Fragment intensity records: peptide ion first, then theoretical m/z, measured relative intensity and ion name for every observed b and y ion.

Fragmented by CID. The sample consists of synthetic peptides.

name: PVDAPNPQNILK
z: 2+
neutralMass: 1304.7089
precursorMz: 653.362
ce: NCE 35
MZ: [197.128, 260.197, 312.155, 373.281, 383.193, 462.269, 480.245, 487.324, 497.788, 555.301, 594.288, 604.835, 615.382, 691.341, 712.435, 819.400, 826.478, 923.531, 933.442, 994.568, 1046.526, 1109.595, 1159.611, 1208.663]
height: [0.04, 0.04, 0.29, 0.02, 0.31, 0.06, 0.03, 0.04, 0.02, 0.01, 0.10, 0.01, 0.01, 0.01, 0.22, 0.04, 0.05, 1.00, 0.02, 0.16, 0.06, 0.40, 0.05, 0.02]
label: ["b2", "y2", "b3", "y3", "b4", "y8++", "b5", "y4", "y9++", "y10++", "b6", "y11++", "y5", "b7", "y6", "b8", "y7", "y8", "b9", "y9", "b10", "y10", "b11", "y11"]

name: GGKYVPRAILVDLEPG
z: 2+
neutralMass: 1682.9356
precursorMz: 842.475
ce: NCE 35
MZ: [243.145, 302.135, 406.208, 415.219, 415.238, 471.780, 505.277, 528.322, 530.246, 577.856, 590.340, 602.330, 629.314, 635.369, 691.911, 742.398, 756.433, 758.431, 785.454, 804.959, 813.964, 829.468, 855.482, 926.519, 942.552, 1055.636, 1082.620, 1154.704, 1179.673, 1269.731, 1278.742, 1382.815, 1441.805, 1511.858]
height: [0.01, 0.01, 0.01, 0.01, 0.01, 0.01, 0.03, 0.01, 0.01, 0.03, 0.01, 0.01, 0.01, 0.05, 0.07, 0.04, 1.00, 0.03, 0.01, 0.05, 0.01, 0.01, 0.01, 0.01, 0.04, 0.03, 0.01, 0.09, 0.04, 0.04, 0.01, 0.03, 0.01, 0.11]
label: ["b3", "y3", "b4", "y4", "b8++", "b9++", "b5", "b10++", "y5", "b11++", "y11++", "b6", "y6", "b12++", "b13++", "y7", "b14++", "b7", "y14++", "b15++", "y15++", "b8", "y8", "y9", "b9", "b10", "y10", "b11", "y11", "b12", "y12", "b13", "y13", "b14"]

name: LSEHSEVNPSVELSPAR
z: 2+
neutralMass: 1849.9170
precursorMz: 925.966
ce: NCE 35
MZ: [343.209, 430.241, 467.225, 478.264, 497.235, 540.751, 543.325, 554.257, 590.286, 649.341, 672.367, 683.299, 711.349, 761.386, 771.436, 782.368, 803.391, 825.908, 858.468, 869.424, 896.411, 955.521, 993.464, 1069.564, 1080.496, 1168.632, 1179.564, 1297.675, 1308.607, 1384.707, 1421.691, 1508.723, 1521.766, 1650.808, 1676.813]
height: [0.08, 0.12, 0.08, 0.01, 0.02, 0.01, 0.10, 0.11, 0.01, 0.01, 0.29, 0.19, 0.02, 0.42, 0.09, 0.35, 0.01, 0.13, 0.06, 0.10, 0.56, 1.00, 0.03, 0.80, 0.05, 0.37, 0.17, 0.24, 0.09, 0.33, 0.06, 0.07, 0.02, 0.01, 0.02]
label: ["y3", "y4", "b4", "y9++", "b9++", "b10++", "y5", "b5", "b11++", "y12++", "y6", "b6", "b13++", "y14++", "y7", "b7", "b15++", "y15++", "y8", "y16++", "b8", "y9", "b9", "y10", "b10", "y11", "b11", "y12", "b12", "y13", "b13", "b14", "y14", "y15", "b16"]

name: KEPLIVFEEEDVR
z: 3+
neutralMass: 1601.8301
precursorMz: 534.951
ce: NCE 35
MZ: [175.119, 195.111, 258.145, 274.187, 291.186, 324.153, 340.721, 355.198, 388.675, 389.214, 414.255, 462.209, 468.282, 478.776, 511.743, 518.257, 543.297, 568.285, 581.366, 607.819, 624.827, 647.299, 665.332, 673.354, 680.434, 714.866, 737.875, 776.342, 827.503, 923.411, 956.545, 1022.479, 1085.588]
height: [0.11, 0.01, 0.01, 0.17, 0.03, 0.10, 0.21, 0.01, 0.45, 0.45, 0.28, 0.94, 0.06, 1.00, 0.42, 0.49, 0.07, 0.03, 0.56, 0.31, 0.01, 0.63, 0.26, 0.07, 0.81, 0.35, 0.02, 0.40, 0.21, 0.24, 0.10, 0.01, 0.01]
label: ["y1", "y3++", "b2", "y2", "b5++", "y5++", "b6++", "b3", "y6++", "y3", "b7++", "y7++", "b4", "b8++", "y8++", "y4", "b9++", "y9++", "b5", "b10++", "y10++", "y5", "b11++", "y11++", "b6", "b12++", "y12++", "y6", "b7", "y7", "b8", "y8", "b9"]

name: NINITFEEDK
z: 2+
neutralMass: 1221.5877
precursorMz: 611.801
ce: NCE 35
MZ: [228.134, 262.140, 342.177, 391.182, 441.216, 455.261, 498.238, 520.225, 554.780, 556.309, 667.293, 703.377, 768.341, 832.420, 881.425, 961.463, 995.468, 1076.490, 1108.552]
height: [0.20, 0.02, 0.11, 0.03, 0.01, 0.16, 0.02, 0.06, 0.05, 0.05, 0.13, 0.02, 0.49, 0.02, 0.17, 0.02, 1.00, 0.01, 0.01]
label: ["b2", "y2", "b3", "y3", "y7++", "b4", "y8++", "y4", "y9++", "b5", "y5", "b6", "y6", "b7", "y7", "b8", "y8", "b9", "y9"]

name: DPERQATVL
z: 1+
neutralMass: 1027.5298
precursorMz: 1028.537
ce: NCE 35
MZ: [332.218, 342.130, 403.255, 498.231, 531.314, 626.289, 687.415, 697.326, 798.374, 816.457, 897.442, 913.510]
height: [0.01, 0.01, 0.01, 0.01, 0.01, 0.01, 0.08, 0.01, 0.01, 0.03, 0.03, 1.00]
label: ["y3", "b3", "y4", "b4", "y5", "b5", "y6", "b6", "b7", "y7", "b8", "y8"]

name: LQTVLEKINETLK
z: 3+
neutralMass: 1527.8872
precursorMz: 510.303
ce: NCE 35
MZ: [147.113, 181.126, 242.150, 260.197, 302.669, 343.198, 359.211, 361.245, 406.747, 423.258, 442.266, 463.289, 487.779, 490.287, 520.311, 544.322, 555.350, 593.856, 604.330, 635.356, 644.380, 684.393, 708.409, 717.414, 812.488, 845.509, 925.572, 974.552, 1087.636, 1168.657, 1186.704, 1269.705]
height: [0.01, 0.01, 0.08, 0.01, 0.01, 0.02, 0.01, 0.01, 0.01, 0.01, 0.01, 0.01, 0.02, 0.01, 0.01, 0.08, 0.01, 0.10, 0.02, 0.04, 1.00, 0.01, 0.10, 0.01, 0.01, 0.01, 0.01, 0.01, 0.01, 0.01, 0.01, 0.01]
label: ["y1", "y3++", "b2", "y2", "y5++", "b3", "y6++", "y3", "b7++", "y7++", "b4", "b8++", "y8++", "y4", "b9++", "y9++", "b5", "y10++", "y5", "b11++", "y11++", "b6", "y12++", "y6", "b7", "y7", "b8", "y8", "y9", "b10", "y10", "b11"]

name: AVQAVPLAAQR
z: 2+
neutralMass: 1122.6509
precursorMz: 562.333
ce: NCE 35
MZ: [171.113, 175.119, 299.171, 303.178, 328.198, 370.208, 374.215, 377.732, 413.251, 445.252, 469.277, 477.280, 526.814, 558.336, 566.330, 655.389, 679.414, 750.451, 754.457, 821.488, 825.494, 949.547, 953.553]
height: [0.01, 0.01, 0.05, 0.01, 0.01, 0.13, 0.02, 0.01, 0.01, 0.01, 0.74, 0.16, 0.01, 0.01, 0.01, 1.00, 0.01, 0.02, 0.07, 0.01, 0.07, 0.01, 0.01]
label: ["b2", "y1", "b3", "y2", "y6++", "b4", "y3", "y7++", "y8++", "y4", "b5", "y9++", "y10++", "y5", "b6", "y6", "b7", "b8", "y7", "b9", "y8", "b10", "y9"]

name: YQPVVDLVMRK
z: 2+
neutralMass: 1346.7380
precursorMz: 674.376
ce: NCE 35
MZ: [292.129, 303.214, 381.221, 389.182, 430.755, 434.254, 480.289, 488.250, 528.815, 533.323, 587.319, 592.845, 601.324, 646.407, 702.346, 761.434, 815.430, 860.502, 914.498, 959.571, 1045.539, 1056.623, 1201.640]
height: [0.13, 0.01, 0.01, 0.01, 0.02, 0.04, 0.01, 0.02, 1.00, 0.02, 0.04, 0.03, 0.04, 0.20, 0.04, 0.07, 0.01, 0.09, 0.02, 0.02, 0.01, 0.68, 0.03]
label: ["b2", "y2", "y6++", "b3", "y7++", "y3", "y8++", "b4", "y9++", "y4", "b5", "y10++", "b10++", "y5", "b6", "y6", "b7", "y7", "b8", "y8", "b9", "y9", "b10"]